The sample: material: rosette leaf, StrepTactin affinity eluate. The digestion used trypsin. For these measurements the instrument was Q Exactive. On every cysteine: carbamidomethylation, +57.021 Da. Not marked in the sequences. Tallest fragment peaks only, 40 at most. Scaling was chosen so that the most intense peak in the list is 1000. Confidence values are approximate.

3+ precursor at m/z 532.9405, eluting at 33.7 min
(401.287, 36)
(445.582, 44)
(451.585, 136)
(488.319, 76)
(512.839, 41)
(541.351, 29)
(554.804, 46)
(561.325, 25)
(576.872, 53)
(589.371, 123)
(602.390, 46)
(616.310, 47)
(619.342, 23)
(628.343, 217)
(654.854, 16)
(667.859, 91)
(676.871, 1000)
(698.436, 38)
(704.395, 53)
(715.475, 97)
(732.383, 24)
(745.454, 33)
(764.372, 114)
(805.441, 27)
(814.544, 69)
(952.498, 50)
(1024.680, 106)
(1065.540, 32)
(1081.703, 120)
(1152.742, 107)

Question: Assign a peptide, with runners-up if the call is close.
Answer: DEPFRFTDTSLIR, confident, 99%

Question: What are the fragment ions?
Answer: y3 (401.29), y4 (488.32), y5 (589.37), y6 (704.40), y7 (805.44), y9^2 (554.80), y10^2 (628.34), y11^2 (676.87), y11^3 (451.59), y10-18^2 (619.34), y11-18^2 (667.86), y12-18^2 (732.38), int. PFRFTD (764.37)
Probably mixed in: TVSGVAGPLVILDKVK (3+), giving y5 (602.39), y6 (715.48), y7 (814.54), y9 (1024.68), y10 (1081.70), y11 (1152.74)